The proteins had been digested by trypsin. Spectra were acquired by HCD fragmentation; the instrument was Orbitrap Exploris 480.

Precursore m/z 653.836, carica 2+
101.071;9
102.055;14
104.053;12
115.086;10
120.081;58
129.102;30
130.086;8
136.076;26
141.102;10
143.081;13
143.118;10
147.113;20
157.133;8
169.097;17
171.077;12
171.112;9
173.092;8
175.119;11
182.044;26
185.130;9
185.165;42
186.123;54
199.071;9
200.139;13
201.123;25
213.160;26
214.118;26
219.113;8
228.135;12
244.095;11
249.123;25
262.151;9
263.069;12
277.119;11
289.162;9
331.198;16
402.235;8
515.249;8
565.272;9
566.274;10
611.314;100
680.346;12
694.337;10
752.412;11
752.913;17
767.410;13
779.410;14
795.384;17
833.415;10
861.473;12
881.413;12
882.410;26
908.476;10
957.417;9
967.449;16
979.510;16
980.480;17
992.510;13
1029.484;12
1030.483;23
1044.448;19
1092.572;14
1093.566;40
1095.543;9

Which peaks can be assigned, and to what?
* 147.113 = y1
* 331.198 = y3
* 402.235 = y4
* 680.346 = y6
* 779.410 = y7
* 1093.566 = y10
* 143.081 = b2
* 214.118 = b3
* 129.102 = y1-H2O
* 130.086 = y1-NH3
* 115.086 = a2
* 186.123 = a3
* 104.053 = imm(M)
* 120.081 = imm(F)

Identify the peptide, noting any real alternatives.
  AAANSLVFMAPSK (0.90)

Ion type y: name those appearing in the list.
y1, y3, y4, y6, y7 and y10.